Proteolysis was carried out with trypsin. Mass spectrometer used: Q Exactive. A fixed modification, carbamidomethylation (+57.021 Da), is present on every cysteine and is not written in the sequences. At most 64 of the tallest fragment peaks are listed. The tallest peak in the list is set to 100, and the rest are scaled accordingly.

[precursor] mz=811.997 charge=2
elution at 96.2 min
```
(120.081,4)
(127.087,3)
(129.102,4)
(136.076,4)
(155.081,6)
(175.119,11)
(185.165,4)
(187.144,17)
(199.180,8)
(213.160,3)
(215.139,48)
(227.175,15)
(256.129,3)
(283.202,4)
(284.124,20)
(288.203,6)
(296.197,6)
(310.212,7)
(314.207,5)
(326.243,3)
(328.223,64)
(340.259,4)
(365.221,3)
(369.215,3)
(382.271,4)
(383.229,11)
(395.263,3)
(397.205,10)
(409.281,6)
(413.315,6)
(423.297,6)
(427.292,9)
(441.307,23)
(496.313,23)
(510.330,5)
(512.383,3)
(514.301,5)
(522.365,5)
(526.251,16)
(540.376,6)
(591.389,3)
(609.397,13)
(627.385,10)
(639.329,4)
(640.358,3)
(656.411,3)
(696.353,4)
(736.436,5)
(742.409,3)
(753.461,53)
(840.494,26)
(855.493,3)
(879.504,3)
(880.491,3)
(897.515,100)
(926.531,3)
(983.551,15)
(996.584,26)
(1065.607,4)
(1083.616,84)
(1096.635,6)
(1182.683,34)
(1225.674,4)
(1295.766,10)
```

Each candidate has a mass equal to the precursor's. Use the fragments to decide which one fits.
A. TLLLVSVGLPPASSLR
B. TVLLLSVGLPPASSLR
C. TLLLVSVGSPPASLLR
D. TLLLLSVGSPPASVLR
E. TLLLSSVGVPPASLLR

C fits best. Ion matches (b and y): 12 for A, 9 for B, 14 for C, 7 for D and 9 for E.

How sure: near certain
Assignments:
175.119	y1
185.165	int. LV-CO
187.144	a2
199.180	int. LL-CO
213.160	int. LV
215.139	b2
227.175	int. LL
256.129	int. PAS
288.203	y2
296.197	int. SLL-H2O
310.212	b3-H2O
314.207	int. SLL
326.243	int. LLV
328.223	b3
340.259	int. LLL
369.215	int. PASL
413.315	a4
423.297	b4-H2O
441.307	b4
512.383	a5
522.365	b5-H2O
540.376	b5
609.397	b6-H2O
656.411	y6
736.436	y7-NH3
753.461	y7
840.494	y8
879.504	y9-H2O
880.491	y9-NH3
897.515	y9
996.584	y10
1065.607	y11-H2O
1083.616	y11
1182.683	y12
1295.766	y13